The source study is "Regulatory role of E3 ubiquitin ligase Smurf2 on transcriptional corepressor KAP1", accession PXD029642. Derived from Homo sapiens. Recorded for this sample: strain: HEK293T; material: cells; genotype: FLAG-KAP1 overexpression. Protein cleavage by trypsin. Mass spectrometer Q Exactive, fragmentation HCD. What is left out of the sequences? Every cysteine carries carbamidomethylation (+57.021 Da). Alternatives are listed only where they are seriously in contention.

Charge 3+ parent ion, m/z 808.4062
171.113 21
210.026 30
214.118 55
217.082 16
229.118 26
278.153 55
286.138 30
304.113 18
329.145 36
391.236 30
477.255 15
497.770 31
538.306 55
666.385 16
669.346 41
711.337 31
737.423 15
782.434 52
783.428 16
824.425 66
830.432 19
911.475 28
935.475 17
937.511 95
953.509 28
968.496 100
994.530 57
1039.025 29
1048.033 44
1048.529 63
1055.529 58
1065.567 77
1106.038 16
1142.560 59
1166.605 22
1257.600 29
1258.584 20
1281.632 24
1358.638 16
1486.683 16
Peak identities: 278.15 y2, 391.24 y3, 538.31 y4, 669.35 y5, 782.43 y6, 911.48 y7, 968.50 y8, 1055.53 y9, 1142.56 y10, 1257.60 y11, 1358.64 y12, 1486.68 y14, 1048.03 y19++, 214.12 b2, 329.15 b3, 711.34 b6, 824.43 b7, 937.51 b8, 994.53 b9, 497.77 b9++, 1065.57 b10, 1166.61 b11, 1281.63 b12, 1039.03 y19-H2O++, 1048.53 b10-NH3, 171.11 int(IG), 217.08 int(TD), 229.12 int(LD), 304.11 int(TDS)
ID: [+43.0058]-GLDPERIIGATDSSGELMFLMK
Chance of being right: 85%
Also possible: anything else - 15%
Mods: carbamylation on the N-terminus
Formula: C104H171N27O35S2
Theoretical neutral mass: 2422.1872 Da
Precursor error: +3.9 ppm
Share of listed intensity explained: 85%
Cleavages seen: 17 of 21
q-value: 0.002
Residues the ladder does not order: G1-L2, P4-R6, M21-K22